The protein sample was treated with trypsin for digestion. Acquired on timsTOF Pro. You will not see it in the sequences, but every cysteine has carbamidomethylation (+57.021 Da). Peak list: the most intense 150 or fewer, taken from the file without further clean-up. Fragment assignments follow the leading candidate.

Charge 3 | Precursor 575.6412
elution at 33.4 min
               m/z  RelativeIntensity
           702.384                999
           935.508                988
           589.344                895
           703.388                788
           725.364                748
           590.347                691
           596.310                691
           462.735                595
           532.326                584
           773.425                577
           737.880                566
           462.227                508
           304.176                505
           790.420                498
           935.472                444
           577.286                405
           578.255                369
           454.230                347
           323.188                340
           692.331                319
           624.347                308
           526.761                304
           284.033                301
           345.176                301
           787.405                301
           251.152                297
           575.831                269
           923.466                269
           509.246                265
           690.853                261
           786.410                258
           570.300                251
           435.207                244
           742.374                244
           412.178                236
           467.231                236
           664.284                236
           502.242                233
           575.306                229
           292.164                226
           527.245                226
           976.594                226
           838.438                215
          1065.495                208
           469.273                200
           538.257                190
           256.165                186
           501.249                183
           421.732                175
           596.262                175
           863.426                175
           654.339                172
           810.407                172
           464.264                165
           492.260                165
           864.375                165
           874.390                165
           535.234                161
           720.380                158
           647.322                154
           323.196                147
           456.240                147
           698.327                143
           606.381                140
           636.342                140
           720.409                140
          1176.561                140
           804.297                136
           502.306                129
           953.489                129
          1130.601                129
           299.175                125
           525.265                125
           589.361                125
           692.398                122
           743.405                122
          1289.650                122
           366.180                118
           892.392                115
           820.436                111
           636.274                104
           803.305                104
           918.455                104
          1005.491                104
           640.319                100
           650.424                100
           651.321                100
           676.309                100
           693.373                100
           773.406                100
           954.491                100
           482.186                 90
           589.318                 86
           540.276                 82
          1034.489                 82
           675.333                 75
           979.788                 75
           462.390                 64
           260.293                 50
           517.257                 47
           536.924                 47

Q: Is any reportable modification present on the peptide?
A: No, nothing to report.

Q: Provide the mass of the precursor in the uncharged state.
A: A neutral mass of 1723.902 Da follows from (m/z − 1.00728) × 3.

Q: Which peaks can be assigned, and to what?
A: y8 at 935.508, b6 at 589.344, y6 at 725.364, b6 isotope at 590.347, y5 at 596.310, b5 at 532.326, y14(2+) at 737.880, b3-H2O at 304.176, b8 at 790.420, internal-PLEN at 454.230, internal-PLENHT at 692.331, b2 at 251.152, b13(2+) at 690.853, y7 at 838.438, y4-H2O at 464.264, b10-NH3(2+) at 492.260, y11-NH3 at 1176.561, y12-NH3 at 1289.650, y7-H2O at 820.436, y8-NH3 at 918.455, y9-NH3 at 1005.491, y13-H2O(2+) at 693.373, b8-NH3 at 773.406

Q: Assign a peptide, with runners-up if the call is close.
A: HLAPIGNSPLENHTPK
ID confidence: 99%